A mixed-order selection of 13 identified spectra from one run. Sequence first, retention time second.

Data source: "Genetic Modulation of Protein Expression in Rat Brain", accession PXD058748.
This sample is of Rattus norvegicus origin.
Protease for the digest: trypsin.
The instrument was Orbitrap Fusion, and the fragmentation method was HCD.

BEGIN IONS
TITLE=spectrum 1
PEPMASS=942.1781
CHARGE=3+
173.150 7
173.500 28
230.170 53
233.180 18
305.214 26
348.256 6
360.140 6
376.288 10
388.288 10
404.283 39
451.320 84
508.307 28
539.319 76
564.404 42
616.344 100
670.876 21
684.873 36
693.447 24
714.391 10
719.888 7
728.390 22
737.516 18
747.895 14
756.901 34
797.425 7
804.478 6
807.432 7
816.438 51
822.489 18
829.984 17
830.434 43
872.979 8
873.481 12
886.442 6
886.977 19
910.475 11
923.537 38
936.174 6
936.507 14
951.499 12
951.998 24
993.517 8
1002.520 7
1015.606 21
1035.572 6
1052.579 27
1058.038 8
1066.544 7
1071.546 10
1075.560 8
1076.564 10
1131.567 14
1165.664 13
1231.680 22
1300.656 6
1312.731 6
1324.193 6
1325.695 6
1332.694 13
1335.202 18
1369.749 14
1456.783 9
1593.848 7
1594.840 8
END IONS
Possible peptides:
1) [+304.2071]-K[+304.2071]YDTDHSGFIETEELK[+304.2071] - almost certain, 99%
Fragment assignments: b5²⁺ = 616.344; y1 = 451.320; b9²⁺ = 830.434; y2 = 564.404; y5 = 923.537; b6²⁺ = 684.873; b8²⁺ = 756.901; b3²⁺ = 508.307; y6 = 1052.579; tag ion = 305.214; y3 = 693.447; b11²⁺ 13C = 951.998; b7²⁺ = 728.390; b5 = 1231.680; b3 = 1015.606; b10²⁺ = 886.977; b1 = 737.516; y4 = 822.489; precursor-NH3³⁺ = 936.507; b8-H2O²⁺ = 747.895; y9 = 1369.749; y7 = 1165.664; b11²⁺ = 951.499; y10 = 1456.783; b12-NH3²⁺ = 993.517; b13-NH3²⁺ = 1058.038; y11 13C = 1594.840; b13²⁺ = 1066.544; y11 = 1593.848; y11²⁺ = 797.425; y4-H2O = 804.478; precursor-H2O³⁺ = 936.174; int(ETE) = 360.140; y8 = 1312.731
Recorded at 57.8 min

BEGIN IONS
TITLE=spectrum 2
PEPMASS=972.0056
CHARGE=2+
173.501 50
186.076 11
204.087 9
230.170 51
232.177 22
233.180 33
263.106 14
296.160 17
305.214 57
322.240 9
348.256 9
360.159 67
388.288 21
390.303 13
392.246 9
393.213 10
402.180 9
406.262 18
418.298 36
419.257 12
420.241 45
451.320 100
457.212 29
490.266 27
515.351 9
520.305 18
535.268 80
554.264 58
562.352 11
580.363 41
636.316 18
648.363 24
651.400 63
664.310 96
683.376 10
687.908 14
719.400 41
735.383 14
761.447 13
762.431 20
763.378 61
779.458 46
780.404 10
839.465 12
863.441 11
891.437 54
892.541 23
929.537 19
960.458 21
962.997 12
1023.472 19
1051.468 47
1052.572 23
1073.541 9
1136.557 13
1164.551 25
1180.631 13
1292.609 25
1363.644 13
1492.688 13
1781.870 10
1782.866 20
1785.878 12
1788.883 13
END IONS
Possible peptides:
1) [+304.2071]-DDEVQC[+57.0215]IQAEK[+304.2071] - almost certain, 99%
Fragment assignments: y1 = 451.320; b3 = 664.310; b2 = 535.268; y3 = 651.400; b4 = 763.378; tag ion = 305.214; b5 = 891.437; b6 = 1051.468; y4 = 779.458; b1 = 420.241; y2 = 580.363; b8 = 1292.609; b7 = 1164.551; y5 = 892.541; y6 = 1052.572; y4-NH3 = 762.431; a6 = 1023.472; a3 = 636.316; a4 = 735.383; y4-H2O = 761.447; y7 = 1180.631; a7 = 1136.557; b9 = 1363.644; b10 = 1492.688; precursor-H2O²⁺ = 962.997; a5 = 863.441; y2-H2O = 562.352; int(QC[+57.0215]I) = 402.180; a1 = 392.246
Recorded at 41.0 min

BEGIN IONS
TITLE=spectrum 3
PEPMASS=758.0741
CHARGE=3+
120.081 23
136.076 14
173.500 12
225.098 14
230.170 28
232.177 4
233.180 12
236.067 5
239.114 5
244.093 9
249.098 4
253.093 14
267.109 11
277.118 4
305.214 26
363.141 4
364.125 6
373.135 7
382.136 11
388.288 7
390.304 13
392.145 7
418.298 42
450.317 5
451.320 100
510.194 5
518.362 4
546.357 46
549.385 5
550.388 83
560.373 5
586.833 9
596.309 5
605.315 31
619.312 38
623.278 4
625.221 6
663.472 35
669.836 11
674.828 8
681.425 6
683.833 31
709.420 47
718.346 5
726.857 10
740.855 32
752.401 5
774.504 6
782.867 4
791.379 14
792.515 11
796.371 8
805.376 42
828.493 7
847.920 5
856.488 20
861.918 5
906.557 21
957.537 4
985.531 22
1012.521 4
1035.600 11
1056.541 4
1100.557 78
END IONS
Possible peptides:
1) [+304.2071]-LQYFEDHENEIVK[+304.2071] - almost certain, 99%
Fragment assignments: y1 = 451.320; y2 = 550.388; b6 = 1100.557; b3 = 709.420; b2 = 546.357; b1 = 418.298; b10²⁺ = 805.376; b7²⁺ = 619.312; y3 = 663.472; b9²⁺ = 740.855; b8²⁺ = 683.833; tag ion = 305.214; F immonium = 120.081; b5 = 985.531; y5 = 906.557; b4 = 856.488; int(DH) = 253.093; int(DH-CO) = 225.098; Y immonium = 136.076; a1 = 390.304; int(HE) = 267.109; int(EDH) = 382.136; y4 = 792.515; y6 = 1035.600; y7²⁺ = 586.833; int(EN) = 244.093; b8-H2O²⁺ = 674.828; b10-H2O²⁺ = 796.371; a4 = 828.493; int(ENE) = 373.135; int(FED) = 392.145; a3 = 681.425; y4-H2O = 774.504; int(EDH-H2O) = 364.125; b11²⁺ = 861.918; precursor-NH3³⁺ = 752.401; int(HENE) = 510.194; int(HE-CO) = 239.114; a2 = 518.362; int(HE-H2O) = 249.098; a5 = 957.537; int(FE) = 277.118
Recorded at 77.7 min

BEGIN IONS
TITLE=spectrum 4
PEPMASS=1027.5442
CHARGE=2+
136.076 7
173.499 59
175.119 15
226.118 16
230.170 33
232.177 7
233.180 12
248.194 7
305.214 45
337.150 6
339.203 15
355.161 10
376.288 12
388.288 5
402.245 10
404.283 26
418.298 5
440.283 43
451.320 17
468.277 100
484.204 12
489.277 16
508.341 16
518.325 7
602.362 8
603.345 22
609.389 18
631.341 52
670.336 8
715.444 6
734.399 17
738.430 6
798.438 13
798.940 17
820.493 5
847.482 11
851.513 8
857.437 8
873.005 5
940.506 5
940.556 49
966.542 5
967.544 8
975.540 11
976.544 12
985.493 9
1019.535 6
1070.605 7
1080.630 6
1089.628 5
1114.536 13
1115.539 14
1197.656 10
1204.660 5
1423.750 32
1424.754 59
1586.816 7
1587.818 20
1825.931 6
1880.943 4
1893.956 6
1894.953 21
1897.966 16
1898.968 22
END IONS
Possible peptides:
1) [+304.2071]-YYPEQEPQLLSGIGR - almost certain, 99%
Fragment assignments: b1 = 468.277; b2 = 631.341; y9 = 940.556; tag ion = 305.214; a1 = 440.283; y13 = 1423.750; a2 = 603.345; y5 = 489.277; int(PQL) = 339.203; y1 = 175.119; b6 13C = 1115.539; b6 = 1114.536; int(PEQE) = 484.204; y11 = 1197.656; int(PEQ) = 355.161; y4 = 402.245; b5 = 985.493; b4 = 857.437; y6 = 602.362; Y immonium = 136.076; y14 = 1586.816; y7 = 715.444; int(PEQ-H2O) = 337.150
Probable second peptide in the scan: [+304.2071]-VNDTIQIDLETGK[+304.2071], charge 2, m/z 1027.58; its peaks: y1 = 451.320; y2 = 508.341; b2 = 518.325; y3 = 609.389; b4 = 734.399; y4 = 738.430; b5 = 847.482; y5 = 851.513; y6 = 966.542; b6 = 975.540
Recorded at 77.5 min

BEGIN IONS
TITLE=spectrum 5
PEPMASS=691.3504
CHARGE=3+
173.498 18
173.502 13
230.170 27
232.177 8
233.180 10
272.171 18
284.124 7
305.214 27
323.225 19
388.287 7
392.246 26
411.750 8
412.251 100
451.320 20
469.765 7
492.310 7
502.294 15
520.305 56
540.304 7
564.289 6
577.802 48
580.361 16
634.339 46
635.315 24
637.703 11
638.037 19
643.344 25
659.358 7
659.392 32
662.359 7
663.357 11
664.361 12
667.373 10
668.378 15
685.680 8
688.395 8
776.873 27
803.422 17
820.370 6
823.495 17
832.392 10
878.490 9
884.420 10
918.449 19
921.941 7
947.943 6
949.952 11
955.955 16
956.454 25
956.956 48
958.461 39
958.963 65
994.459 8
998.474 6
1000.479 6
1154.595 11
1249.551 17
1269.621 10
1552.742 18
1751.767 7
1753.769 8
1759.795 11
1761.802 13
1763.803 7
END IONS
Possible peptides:
1) [+304.2071]-SQPADDSEDSREK[+304.2071] - almost certain, 99%
Fragment assignments: y4²⁺ = 412.251; b2 = 520.305; y7²⁺ = 577.802; y11²⁺ = 776.873; tag ion = 305.214; b1 = 392.246; y8²⁺ = 635.315; y1 = 451.320; b6 = 918.449; y11 = 1552.742; b5 = 803.422; b9 = 1249.551; y4 = 823.495; y2 = 580.361; b2-H2O = 502.294; y7 = 1154.595; y12-NH3²⁺ = 832.392; y8 = 1269.621; precursor-NH3³⁺ = 685.680; b4 = 688.395; int(PAD) = 284.124; y5²⁺ = 469.765; a2 = 492.310
Recorded at 13.4 min

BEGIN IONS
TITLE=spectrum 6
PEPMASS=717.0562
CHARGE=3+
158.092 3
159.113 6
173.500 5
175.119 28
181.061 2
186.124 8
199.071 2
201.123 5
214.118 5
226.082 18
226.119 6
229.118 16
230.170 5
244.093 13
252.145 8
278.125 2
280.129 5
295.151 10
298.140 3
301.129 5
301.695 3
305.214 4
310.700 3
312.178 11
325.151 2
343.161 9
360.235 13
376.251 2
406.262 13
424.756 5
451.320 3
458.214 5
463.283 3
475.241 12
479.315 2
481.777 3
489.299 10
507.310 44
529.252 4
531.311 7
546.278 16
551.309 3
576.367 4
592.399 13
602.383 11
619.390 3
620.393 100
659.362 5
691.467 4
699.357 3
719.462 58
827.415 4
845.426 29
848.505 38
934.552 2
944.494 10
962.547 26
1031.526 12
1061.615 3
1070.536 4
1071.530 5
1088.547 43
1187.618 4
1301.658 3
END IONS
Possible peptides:
1) [+304.2071]-TTIVENVGSVEGLAYHR - almost certain, 99%
Fragment assignments: b3 = 620.393; b4 = 719.462; b2 = 507.310; y10 = 1088.547; b5 = 848.505; y7 = 845.426; y1 = 175.119; b6 = 962.547; int(EN-H2O) = 226.082; y4 = 546.278; int(VE) = 229.118; a3 = 592.399; b1 = 406.262; int(EN) = 244.093; y9 = 1031.526; y3 = 475.241; y2 = 312.178; b3-H2O = 602.383; b2-H2O = 489.299; y2-NH3 = 295.151; y8 = 944.494; int(VEN) = 343.161; int(NV-CO) = 186.124; int(VE-CO) = 201.123; int(NV) = 214.118; y3-NH3 = 458.214; y10-NH3 = 1071.530; int(YH) = 301.129; y5 = 659.362; y11 = 1187.618; tag ion = 305.214; y10-H2O = 1070.536; y7-H2O = 827.415; y4-NH3 = 529.252; a4 = 691.467; b7 = 1061.615; y12 = 1301.658; y1-NH3 = 158.092; y6-NH3 = 699.357; a6 = 934.552; a2 = 479.315; int(VEN-H2O) = 325.151
Recorded at 73.0 min

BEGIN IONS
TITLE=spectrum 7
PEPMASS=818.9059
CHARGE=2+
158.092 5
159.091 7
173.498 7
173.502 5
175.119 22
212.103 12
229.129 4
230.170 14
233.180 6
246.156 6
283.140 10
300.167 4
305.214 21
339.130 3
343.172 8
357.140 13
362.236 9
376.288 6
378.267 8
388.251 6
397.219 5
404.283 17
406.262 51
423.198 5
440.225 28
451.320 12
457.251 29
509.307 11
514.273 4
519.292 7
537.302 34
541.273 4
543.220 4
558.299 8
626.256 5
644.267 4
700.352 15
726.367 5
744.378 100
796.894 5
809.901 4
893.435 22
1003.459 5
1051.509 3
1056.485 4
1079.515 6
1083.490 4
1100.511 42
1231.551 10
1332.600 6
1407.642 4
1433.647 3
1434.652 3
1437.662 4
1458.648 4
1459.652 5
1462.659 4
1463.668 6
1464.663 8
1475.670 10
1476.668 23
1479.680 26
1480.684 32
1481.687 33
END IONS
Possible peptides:
1) [+304.2071]-TMPGSDWTPNAR - almost certain, 99%
Fragment assignments: y6 = 744.378; b1 = 406.262; y10 = 1100.511; b2 = 537.302; y4 = 457.251; y4-NH3 = 440.225; b6 = 893.435; y1 = 175.119; tag ion = 305.214; int(PGSD) = 357.140; int(PN) = 212.103; a2 = 509.307; int(PNA) = 283.140; y11 = 1231.551; a1 = 378.267; y3-NH3 = 343.172; y5 = 558.299; W immonium = 159.091; b2-H2O = 519.292; y2 = 246.156; b7 = 1079.515; y1-NH3 = 158.092; y6-H2O = 726.367; y9 = 1003.459; int(PGSDWT) = 644.267; int(PGSDW) = 543.220; precursor-H2O²⁺ = 809.901; y10-NH3 = 1083.490; y5-NH3 = 541.273; y2-NH3 = 229.129
Recorded at 41.9 min

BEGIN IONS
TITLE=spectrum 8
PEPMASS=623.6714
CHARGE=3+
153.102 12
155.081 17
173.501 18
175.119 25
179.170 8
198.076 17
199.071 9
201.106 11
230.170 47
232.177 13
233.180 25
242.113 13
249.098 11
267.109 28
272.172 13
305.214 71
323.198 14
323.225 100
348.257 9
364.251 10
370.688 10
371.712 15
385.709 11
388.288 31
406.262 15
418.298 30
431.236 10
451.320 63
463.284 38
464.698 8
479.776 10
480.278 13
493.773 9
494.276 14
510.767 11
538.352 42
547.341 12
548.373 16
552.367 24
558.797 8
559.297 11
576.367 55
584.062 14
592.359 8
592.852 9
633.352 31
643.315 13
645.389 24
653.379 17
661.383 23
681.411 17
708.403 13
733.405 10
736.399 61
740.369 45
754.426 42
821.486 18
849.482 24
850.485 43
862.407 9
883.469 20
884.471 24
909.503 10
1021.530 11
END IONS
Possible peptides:
1) [+304.2071]-TGIC[+57.0215]IHETDSK[+304.2071] - almost certain, 99%
Fragment assignments: tag ion = 305.214; y1 = 451.320; b4 = 736.399; b3 = 576.367; y2 = 538.352; y4 = 754.426; b2 = 463.284; b5 = 849.482; y5 = 883.469; a5 = 821.486; y3 = 653.379; a3 = 548.373; b1 = 406.262; a4 = 708.403; y7-NH3²⁺ 13C = 559.297; y6²⁺ = 510.767; b6²⁺ = 493.773; y7-NH3²⁺ = 558.797
Recorded at 32.0 min

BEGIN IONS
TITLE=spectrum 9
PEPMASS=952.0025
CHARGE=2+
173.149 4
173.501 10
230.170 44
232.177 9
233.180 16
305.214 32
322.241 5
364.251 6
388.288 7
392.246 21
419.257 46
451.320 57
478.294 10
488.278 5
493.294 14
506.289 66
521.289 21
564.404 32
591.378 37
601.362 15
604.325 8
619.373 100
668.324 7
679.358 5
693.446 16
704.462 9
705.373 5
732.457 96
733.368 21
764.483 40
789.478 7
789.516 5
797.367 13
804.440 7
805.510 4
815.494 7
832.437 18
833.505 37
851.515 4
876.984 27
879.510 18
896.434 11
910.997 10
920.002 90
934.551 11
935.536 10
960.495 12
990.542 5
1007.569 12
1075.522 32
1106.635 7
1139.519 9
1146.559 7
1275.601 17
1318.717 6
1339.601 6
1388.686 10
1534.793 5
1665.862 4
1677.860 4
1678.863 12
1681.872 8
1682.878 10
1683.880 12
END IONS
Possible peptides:
1) [+304.2071]-SEM[+15.9949]EVQDAELK[+304.2071] - almost certain, 99%
Fragment assignments: precursor-CH4SO²⁺ = 920.002; y1 = 451.320; y4 = 764.483; tag ion = 305.214; y2 = 564.404; b7-CH4SO = 1075.522; b4-CH4SO = 733.368; b1 = 392.246; b2 = 521.289; b5-CH4SO = 832.437; y5 = 879.510; b9-CH4SO = 1275.601; y3 = 693.446; a2 = 493.294; b4 = 797.367; y6 = 1007.569; b6-CH4SO = 960.495; b5 = 896.434; b10-CH4SO = 1388.686; b7 = 1139.519; b3-CH4SO = 604.325; b8-CH4SO = 1146.559; b3 = 668.324; y7 = 1106.635; y9-CH4SO = 1318.717; b9 = 1339.601; a1 = 364.251; y6-NH3 = 990.542
Recorded at 38.4 min

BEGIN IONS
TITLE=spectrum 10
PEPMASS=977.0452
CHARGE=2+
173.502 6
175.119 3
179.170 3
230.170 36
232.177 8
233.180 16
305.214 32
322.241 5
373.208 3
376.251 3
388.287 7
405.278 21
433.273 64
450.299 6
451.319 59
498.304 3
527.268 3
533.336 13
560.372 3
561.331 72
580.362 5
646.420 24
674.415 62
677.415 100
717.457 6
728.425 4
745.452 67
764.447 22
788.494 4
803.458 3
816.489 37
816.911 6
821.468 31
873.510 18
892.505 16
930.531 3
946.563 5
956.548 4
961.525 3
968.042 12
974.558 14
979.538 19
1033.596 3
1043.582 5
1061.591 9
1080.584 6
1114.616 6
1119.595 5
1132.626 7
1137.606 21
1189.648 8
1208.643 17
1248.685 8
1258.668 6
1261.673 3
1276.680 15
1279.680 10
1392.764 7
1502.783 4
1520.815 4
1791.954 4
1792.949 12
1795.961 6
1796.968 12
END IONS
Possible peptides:
1) [+304.2071]-QQLAAGTSAGSPEK[+304.2071] - almost certain, 99%
Fragment assignments: y3 = 677.415; b2 = 561.331; b4 = 745.452; b1 = 433.273; b3 = 674.415; y1 = 451.319; b5 = 816.489; tag ion = 305.214; y5 = 821.468; a3 = 646.420; y4 = 764.447; y9 = 1137.606; a1 = 405.278; y7 = 979.538; b6 = 873.510; y10 = 1208.643; y6 = 892.505; b11 = 1276.680; b7 = 974.558; a2 = 533.336; precursor-H2O²⁺ = 968.042; y11 = 1279.680; b8 = 1061.591; a11 = 1248.685; b10 = 1189.648; b9 = 1132.626; y12 = 1392.764; b11-H2O = 1258.668; a4 = 717.457; y8 = 1080.584; b9-H2O = 1114.616; y9-H2O = 1119.595; a7 = 946.563; y2 = 580.362; b8-H2O = 1043.582; y13 = 1520.815; b7-H2O = 956.548; a5 = 788.494; b13 = 1502.783; b4-NH3 = 728.425; y11-H2O = 1261.673; a8 = 1033.596; y7-H2O = 961.525; y5-H2O = 803.458
Recorded at 27.8 min

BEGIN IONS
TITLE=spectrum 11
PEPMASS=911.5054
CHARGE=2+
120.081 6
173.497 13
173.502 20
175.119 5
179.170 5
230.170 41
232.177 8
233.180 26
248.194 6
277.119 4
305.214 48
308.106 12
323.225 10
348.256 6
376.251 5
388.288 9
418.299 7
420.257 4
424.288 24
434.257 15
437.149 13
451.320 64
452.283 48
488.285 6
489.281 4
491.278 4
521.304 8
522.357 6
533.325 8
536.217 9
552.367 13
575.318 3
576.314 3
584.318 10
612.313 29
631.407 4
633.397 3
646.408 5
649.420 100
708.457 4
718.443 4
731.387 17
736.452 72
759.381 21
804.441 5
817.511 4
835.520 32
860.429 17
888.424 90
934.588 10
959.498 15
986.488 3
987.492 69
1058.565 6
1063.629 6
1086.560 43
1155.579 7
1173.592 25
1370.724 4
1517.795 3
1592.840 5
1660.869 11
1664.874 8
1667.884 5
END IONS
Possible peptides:
1) [+304.2071]-FC[+57.0215]FEVVSPTK[+304.2071] - almost certain, 99%
Fragment assignments: y3 = 649.420; b4 = 888.424; y4 = 736.452; b5 = 987.492; y1 = 451.320; b1 = 452.283; tag ion = 305.214; b6 = 1086.560; y5 = 835.520; b2 = 612.313; b7 = 1173.592; a1 = 424.288; b3 = 759.381; a3 = 731.387; a4 = 860.429; a5 = 959.498; y2 = 552.367; int(C[+57.0215]FE) = 437.149; int(C[+57.0215]F) = 308.106; a2 = 584.318; y6 = 934.588; int(C[+57.0215]FEV) = 536.217; b7-H2O = 1155.579; F immonium = 120.081; y7 = 1063.629; a6 = 1058.565; y9 = 1370.724; y3-H2O = 631.407; int(FE) = 277.119; y5-H2O = 817.511; y4-H2O = 718.443
Recorded at 86.9 min

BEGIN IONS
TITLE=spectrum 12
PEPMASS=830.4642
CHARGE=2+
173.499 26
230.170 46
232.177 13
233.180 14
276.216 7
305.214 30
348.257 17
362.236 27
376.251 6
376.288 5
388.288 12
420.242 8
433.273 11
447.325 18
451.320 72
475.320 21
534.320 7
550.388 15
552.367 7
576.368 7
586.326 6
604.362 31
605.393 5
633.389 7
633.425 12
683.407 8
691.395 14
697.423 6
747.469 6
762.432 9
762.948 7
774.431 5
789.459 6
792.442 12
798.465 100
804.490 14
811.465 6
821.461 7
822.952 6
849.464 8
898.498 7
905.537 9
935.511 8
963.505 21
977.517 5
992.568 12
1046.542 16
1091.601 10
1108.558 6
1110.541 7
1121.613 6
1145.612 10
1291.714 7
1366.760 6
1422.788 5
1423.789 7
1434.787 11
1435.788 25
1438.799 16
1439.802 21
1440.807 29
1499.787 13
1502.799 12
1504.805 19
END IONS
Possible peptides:
1) [+304.2071]-GIESTGNM[+15.9949]VK[+304.2071] - almost certain, 99%
Fragment assignments: precursor-CH4SO²⁺ = 798.465; y1 = 451.320; b3 = 604.362; tag ion = 305.214; b1 = 362.236; b2 = 475.320; b7 = 963.505; a2 = 447.325; b8-CH4SO = 1046.542; y2 = 550.388; b4 = 691.395; y5-CH4SO = 804.490; b5 = 792.442; y7-CH4SO = 992.568; y3-CH4SO = 633.425; b9-CH4SO = 1145.612; y6-CH4SO = 905.537; b6 = 849.464; a7 = 935.511; a3 = 576.368; precursor-H2O²⁺ = 821.461; b8 = 1110.541; y4 = 811.465; y8-CH4SO = 1121.613; y4-CH4SO = 747.469; y3 = 697.423; b5-H2O = 774.431
Recorded at 28.1 min

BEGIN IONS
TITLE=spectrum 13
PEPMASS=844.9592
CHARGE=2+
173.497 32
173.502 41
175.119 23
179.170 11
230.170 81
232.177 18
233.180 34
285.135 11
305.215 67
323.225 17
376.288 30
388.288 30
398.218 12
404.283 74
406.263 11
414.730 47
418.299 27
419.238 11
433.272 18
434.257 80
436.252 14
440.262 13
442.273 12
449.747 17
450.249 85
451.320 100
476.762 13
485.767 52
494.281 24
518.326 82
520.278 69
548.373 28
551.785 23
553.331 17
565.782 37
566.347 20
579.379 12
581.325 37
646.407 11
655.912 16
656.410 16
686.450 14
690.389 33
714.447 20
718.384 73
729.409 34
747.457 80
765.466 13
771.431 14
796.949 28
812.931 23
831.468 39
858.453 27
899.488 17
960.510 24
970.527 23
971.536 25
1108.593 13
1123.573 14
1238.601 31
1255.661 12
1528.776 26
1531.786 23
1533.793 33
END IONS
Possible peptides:
1) [+304.2071]-EFHLEYDK[+304.2071] - almost certain, 99%
Fragment assignments: y1 = 451.320; b1 = 434.257; b3 = 718.384; tag ion = 305.215; b4 = 831.468; b2 = 581.325; y3 = 729.409; a3 = 690.389; b7 = 1238.601; y4 = 858.453; y5 = 971.536; b5 = 960.510; y2 = 566.347; a2 = 553.331; b6 = 1123.573; y6 = 1108.593; int(FHL) = 398.218; y7 = 1255.661; a1 = 406.263
Recorded at 53.5 min